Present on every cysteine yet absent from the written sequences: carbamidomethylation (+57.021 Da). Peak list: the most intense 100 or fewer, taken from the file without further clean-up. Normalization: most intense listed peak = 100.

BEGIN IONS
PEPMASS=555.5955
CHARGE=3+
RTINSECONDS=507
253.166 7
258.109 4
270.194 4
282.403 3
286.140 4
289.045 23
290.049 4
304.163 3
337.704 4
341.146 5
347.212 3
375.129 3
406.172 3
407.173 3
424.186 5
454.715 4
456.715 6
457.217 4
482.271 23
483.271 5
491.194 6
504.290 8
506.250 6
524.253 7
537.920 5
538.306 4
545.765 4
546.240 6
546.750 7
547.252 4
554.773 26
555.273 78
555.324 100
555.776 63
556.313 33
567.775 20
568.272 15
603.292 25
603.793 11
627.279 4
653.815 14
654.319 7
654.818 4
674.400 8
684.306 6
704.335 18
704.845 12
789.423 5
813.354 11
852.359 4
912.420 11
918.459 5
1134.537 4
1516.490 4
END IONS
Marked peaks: 504.290 y4, 674.400 y6, 337.704 y6++, 789.423 y7, 918.459 y8, 524.253 y9++, 1134.537 y10, 567.775 y10++, 603.292 y11++, 653.815 y12++, 704.335 y13++, 258.109 b2, 341.146 b3-H2O, 286.140 int DGL, 568.272 y10++ isotope, 603.793 y11++ isotope, 654.319 y12++ isotope, 654.818 y12++ 2nd isotope
Best candidate: EQTTASEEDGLSNRK (prob. 99%)
Modified residues: none | Elemental formula: C65H109N21O30 | Mass error: -0.2 ppm | Intensity explained: 25% | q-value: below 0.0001 | Order taken from the database: E1-Q2, G10-L11, S12-K15

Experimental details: Sampled organism(s): Myxococcus xanthus. Sample conditions: material: cells; treatment: biotin 100 µM and cephalexin 35 µg/ml; time: 4 h; medium: 1% CTT liquid medium; extract: streptavidin enrichment of biotinylated proteins, on-bead tryptic digest. The protease here was trypsin. The measurements used Orbitrap Exploris 480 as the mass spectrometer and HCD for fragmentation.